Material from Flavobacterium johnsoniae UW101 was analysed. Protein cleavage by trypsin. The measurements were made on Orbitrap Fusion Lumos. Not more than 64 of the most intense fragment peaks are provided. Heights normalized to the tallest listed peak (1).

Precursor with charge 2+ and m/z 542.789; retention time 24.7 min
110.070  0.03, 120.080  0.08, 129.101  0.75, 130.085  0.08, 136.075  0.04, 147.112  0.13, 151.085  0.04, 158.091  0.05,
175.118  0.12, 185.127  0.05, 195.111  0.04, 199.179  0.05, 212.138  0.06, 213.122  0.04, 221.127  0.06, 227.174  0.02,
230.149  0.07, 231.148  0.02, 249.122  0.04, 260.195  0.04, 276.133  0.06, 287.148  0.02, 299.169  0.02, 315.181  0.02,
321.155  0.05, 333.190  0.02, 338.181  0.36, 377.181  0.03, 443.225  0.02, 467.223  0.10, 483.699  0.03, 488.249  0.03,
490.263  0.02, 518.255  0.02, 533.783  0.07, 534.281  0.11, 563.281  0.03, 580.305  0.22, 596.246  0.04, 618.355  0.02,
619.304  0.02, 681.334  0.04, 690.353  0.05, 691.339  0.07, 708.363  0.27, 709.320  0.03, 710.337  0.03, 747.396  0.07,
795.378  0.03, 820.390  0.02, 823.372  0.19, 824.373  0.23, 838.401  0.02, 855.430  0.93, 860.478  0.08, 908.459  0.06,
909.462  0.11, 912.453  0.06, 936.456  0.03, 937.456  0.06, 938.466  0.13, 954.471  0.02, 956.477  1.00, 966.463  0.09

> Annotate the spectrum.
y1 175.118; y2 338.181; y3 467.223; y4 580.305; y5 708.363; y6 855.430; y7 956.477; b2 230.149; b5 618.355; b6 747.396; y1-NH3 158.091; y2-NH3 321.155; y4-NH3 563.281; y5-H2O 690.353; y5-NH3 691.339; y6-NH3 838.401; y7-H2O 938.466; b2-H2O 212.138; b2-NH3 213.122; b4-NH3 488.249; p-H2O^2 533.783; p-NH3^2 534.281; internal TF-CO 221.127; internal TF 249.122; internal FQ 276.133; internal TFQ 377.181; internal TFQI 490.263; internal FQIE 518.255; imm F 120.080; imm Y 136.075

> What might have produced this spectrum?
KTFQIEYR (prob. 99%)

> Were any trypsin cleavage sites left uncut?
Missed cleavage count: 1; located after K1.